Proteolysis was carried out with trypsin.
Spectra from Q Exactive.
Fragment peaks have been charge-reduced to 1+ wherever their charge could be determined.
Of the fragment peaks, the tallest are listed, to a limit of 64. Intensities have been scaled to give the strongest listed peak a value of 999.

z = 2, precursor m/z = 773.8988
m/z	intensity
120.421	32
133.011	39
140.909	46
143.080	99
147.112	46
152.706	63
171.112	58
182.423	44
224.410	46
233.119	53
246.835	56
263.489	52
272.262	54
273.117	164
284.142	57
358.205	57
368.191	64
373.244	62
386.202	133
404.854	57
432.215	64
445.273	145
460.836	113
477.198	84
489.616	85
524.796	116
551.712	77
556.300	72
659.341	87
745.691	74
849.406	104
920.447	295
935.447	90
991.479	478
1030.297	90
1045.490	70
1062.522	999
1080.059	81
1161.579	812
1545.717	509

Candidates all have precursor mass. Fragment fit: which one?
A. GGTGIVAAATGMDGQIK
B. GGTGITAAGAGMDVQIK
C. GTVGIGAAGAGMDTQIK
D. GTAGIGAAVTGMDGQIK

GGTGIVAAATGMDGQIK, choice A.

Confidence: confident
Fragment matches: y11 at 1062.522; y12 at 1161.579; y10 at 991.479; y9 at 920.447; b4 at 273.117; y4 at 445.273; b5 at 386.202; y8 at 849.406; internal-AA at 143.080; b7 at 556.300; y11-NH3 at 1045.490; b5-H2O at 368.191; internal-GI at 171.112; a5 at 358.205; y1 at 147.112